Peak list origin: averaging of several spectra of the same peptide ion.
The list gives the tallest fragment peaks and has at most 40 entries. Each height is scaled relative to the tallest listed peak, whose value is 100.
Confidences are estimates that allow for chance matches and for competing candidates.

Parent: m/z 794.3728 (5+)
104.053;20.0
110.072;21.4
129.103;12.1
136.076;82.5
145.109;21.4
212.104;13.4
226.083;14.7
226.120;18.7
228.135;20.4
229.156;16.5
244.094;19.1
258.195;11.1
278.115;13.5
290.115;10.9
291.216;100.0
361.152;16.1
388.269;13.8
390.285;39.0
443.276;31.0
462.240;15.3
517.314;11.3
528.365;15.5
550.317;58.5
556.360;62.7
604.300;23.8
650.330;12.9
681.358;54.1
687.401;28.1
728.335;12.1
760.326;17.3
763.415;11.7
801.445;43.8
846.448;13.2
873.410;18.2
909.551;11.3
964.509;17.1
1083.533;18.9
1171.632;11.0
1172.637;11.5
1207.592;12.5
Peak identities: y1 291.216 | y2 390.285 | y3 550.317 | y4 681.358 | y8 1083.533 | b1 258.195 | b3 443.276 | b4 556.360 | b5 687.401 | b6 801.445 | b7 964.509 | b9 1207.592 | a4 528.365 | int. NE-H2O 226.083 | int. NL 228.135 | int. NE 244.094 | int. NY 278.115 | immonium M 104.053 | immonium H 110.072 | immonium Y 136.076 | tag ion 145.109
Call: (+144.10)-LANLMNYNELINNDDEHEQEQNVSSDIMC(+57.02)VK(+144.10) [strong, 90%]
Modifications: an iTRAQ 4-plex tag on the N-terminus, carbamidomethylation on C29 and an iTRAQ 4-plex tag on K31; Order not shown by the fragments: A2-N3, N8-E9, L10-V23, S24-I27

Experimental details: The analysed material came from Plasmodium falciparum. The fragmentation method was HCD.